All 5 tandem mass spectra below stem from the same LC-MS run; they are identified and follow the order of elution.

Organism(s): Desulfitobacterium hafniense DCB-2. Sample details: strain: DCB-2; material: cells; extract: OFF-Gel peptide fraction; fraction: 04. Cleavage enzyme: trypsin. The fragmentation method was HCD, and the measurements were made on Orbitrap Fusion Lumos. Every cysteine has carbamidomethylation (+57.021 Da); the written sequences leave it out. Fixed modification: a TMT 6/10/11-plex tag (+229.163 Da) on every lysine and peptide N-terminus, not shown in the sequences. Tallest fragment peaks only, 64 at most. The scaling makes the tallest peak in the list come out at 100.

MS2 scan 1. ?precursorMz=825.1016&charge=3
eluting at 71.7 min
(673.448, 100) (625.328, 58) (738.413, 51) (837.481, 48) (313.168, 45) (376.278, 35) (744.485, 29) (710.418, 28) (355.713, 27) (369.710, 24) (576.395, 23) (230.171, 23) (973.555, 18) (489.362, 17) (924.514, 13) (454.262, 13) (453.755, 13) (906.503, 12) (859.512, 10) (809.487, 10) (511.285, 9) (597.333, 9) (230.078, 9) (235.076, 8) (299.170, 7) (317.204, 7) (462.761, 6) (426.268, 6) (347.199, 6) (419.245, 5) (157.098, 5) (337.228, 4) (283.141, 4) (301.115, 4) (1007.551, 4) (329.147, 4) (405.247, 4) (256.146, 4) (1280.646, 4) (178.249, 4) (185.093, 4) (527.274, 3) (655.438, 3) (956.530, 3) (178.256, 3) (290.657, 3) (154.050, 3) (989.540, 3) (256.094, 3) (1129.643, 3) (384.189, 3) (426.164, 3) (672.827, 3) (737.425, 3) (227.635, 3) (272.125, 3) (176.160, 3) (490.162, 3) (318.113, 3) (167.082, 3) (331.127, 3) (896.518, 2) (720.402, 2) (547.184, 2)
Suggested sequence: SHGNIVSM(+15.99)TGDGVNDAPSLK (99%)
Peak identities: internal GV (157.098), internal PS-H2O (167.082), internal PS (185.093), b2++ (227.635), internal ND (230.078), tag ion (230.171), internal SM(+15.99) (235.076), b3++ (256.146), internal DGV (272.125), internal NDA (301.115), b4++ (313.168), b1 (317.204), internal VND (329.147), internal TGDG (331.127), y4++ (337.228), b5++ (369.710), y1 (376.278), b6++ (419.245), a2 (426.268), b7-H2O++ (453.755), b2 (454.262), b7++ (462.761), y2 (489.362), b3 (511.285), b8-H2O++ (527.274), y3 (576.395), a4 (597.333), b4 (625.328), y4-H2O (655.438), b11++ (672.827), y4 (673.448), a5 (710.418), b5-H2O (720.402), b5 (738.413), y5 (744.485), a6 (809.487), b6 (837.481), y6 (859.512), a7 (896.518), b7-H2O (906.503), b7 (924.514), y7-NH3 (956.530), y7 (973.555), b8-CH4SO (1007.551), y9 (1129.643), b11-CH4SO (1280.646)

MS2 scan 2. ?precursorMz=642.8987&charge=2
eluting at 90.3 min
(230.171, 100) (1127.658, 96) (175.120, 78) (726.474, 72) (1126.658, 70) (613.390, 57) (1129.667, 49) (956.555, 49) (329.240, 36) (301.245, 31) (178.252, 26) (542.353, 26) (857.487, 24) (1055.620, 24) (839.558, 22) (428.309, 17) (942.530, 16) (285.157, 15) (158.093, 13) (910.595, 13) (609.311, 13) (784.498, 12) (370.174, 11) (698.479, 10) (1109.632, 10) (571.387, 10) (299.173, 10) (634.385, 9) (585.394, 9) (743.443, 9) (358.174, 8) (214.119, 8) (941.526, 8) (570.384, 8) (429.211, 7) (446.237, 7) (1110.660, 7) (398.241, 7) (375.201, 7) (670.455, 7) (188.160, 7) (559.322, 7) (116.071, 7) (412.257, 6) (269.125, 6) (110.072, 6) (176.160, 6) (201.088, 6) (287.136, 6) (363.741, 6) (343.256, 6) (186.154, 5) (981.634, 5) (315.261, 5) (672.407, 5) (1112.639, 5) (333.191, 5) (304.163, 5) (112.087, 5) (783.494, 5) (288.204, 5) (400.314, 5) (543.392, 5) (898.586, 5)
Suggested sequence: VVNALIAAER (99%)
Peak identities: immonium R-NH3 (112.087), y1-NH3 (158.093), y1 (175.120), internal AE (201.088), internal VN (214.119), tag ion (230.171), internal VNA (285.157), y2-NH3 (287.136), internal NAL (299.173), a1 (301.245), y2 (304.163), b1 (329.240), y3-NH3 (358.174), y3 (375.201), internal VNAL (398.241), a2 (400.314), internal NALI (412.257), b2 (428.309), y4-NH3 (429.211), y4 (446.237), b3 (542.353), y5 (559.322), a4 (585.394), b4 (613.390), p-NH3++ (634.385), y6 (672.407), a5 (698.479), b5 (726.474), y7 (743.443), b6 (839.558), y8 (857.487), b7 (910.595), y9 (956.555), b8 (981.634)

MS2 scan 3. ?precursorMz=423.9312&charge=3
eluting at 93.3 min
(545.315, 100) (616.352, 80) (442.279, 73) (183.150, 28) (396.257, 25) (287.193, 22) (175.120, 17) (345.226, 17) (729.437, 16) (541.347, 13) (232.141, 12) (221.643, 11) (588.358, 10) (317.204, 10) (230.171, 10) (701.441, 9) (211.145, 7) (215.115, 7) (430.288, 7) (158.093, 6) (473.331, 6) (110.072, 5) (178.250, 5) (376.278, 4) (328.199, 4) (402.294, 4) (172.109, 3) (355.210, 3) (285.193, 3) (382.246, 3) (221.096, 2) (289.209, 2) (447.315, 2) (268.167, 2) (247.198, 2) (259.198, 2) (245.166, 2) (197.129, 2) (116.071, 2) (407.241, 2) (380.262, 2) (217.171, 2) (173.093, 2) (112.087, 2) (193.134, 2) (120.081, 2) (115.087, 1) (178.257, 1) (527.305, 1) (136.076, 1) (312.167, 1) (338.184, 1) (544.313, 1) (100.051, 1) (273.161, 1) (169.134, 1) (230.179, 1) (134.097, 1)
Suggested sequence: SIDAIVPIGR (99%)
Peak identities: immonium R-NH3 (112.087), y1-NH3 (158.093), internal VP-CO (169.134), y1 (175.120), internal PI-CO (183.150), internal VP (197.129), internal PI (211.145), y2-NH3 (215.115), y4++ (221.643), tag ion (230.171), y2 (232.141), internal PIG (268.167), a1 (289.209), b1 (317.204), y3-NH3 (328.199), y3 (345.226), a2 (402.294), b2 (430.288), y4 (442.279), b3-H2O (527.305), y5 (541.347), b3 (545.315), a4 (588.358), b4 (616.352), a5 (701.441), b5 (729.437)

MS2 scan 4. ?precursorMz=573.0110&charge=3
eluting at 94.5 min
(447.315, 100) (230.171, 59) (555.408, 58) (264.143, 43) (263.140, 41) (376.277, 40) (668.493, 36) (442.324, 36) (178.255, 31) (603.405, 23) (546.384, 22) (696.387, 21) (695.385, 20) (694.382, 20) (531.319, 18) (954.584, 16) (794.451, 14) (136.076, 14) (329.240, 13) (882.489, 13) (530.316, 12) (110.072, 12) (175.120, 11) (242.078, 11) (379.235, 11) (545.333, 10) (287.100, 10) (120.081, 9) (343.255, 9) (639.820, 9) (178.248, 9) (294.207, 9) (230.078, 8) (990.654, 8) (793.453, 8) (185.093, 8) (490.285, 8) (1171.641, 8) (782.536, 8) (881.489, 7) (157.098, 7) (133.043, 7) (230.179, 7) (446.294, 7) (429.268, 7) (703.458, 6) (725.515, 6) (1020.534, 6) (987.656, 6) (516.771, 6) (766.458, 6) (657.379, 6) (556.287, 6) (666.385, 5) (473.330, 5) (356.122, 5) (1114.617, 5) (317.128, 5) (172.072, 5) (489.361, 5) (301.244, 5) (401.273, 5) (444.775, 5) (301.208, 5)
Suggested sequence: VLIIGGGDCGVAK (99%)
Peak identities: immonium C(cam) (133.043), internal GGG (172.072), internal GGD (230.078), tag ion (230.171), internal GGGD (287.100), a1 (301.244), internal CGV (317.128), b1 (329.240), y1 (376.277), b2 (442.324), y2 (447.315), y3 (546.384), b3 (555.408), y4 (603.405), b4 (668.493), b5 (725.515), b6 (782.536), b8 (954.584), b9 (1114.617), b10 (1171.641)

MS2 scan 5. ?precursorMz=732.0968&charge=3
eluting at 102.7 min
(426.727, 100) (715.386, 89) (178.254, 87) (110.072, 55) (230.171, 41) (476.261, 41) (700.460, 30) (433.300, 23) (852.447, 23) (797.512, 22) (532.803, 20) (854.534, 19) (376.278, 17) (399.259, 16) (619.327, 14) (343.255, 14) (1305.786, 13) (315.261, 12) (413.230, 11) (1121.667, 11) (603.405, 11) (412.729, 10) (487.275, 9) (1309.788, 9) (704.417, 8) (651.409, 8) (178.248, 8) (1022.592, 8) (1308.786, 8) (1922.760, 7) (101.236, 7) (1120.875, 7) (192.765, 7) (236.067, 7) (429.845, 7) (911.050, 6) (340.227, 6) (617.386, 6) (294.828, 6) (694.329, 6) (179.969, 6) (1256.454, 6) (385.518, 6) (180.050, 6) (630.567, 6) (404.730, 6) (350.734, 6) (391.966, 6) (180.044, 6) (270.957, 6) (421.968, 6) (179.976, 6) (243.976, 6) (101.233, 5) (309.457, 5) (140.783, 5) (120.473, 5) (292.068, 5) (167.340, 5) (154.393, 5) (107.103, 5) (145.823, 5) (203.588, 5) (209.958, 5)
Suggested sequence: GEALDHVLLYGPPGLGK (99%)
Peak identities: immonium H (110.072), tag ion (230.171), y5++ (350.734), y1 (376.278), y6++ (399.259), b6++ (426.727), y2 (433.300), b7++ (476.261), b3 (487.275), b8++ (532.803), y4 (603.405), y5 (700.460), b5 (715.386), y6 (797.512), b6 (852.447), y7 (854.534)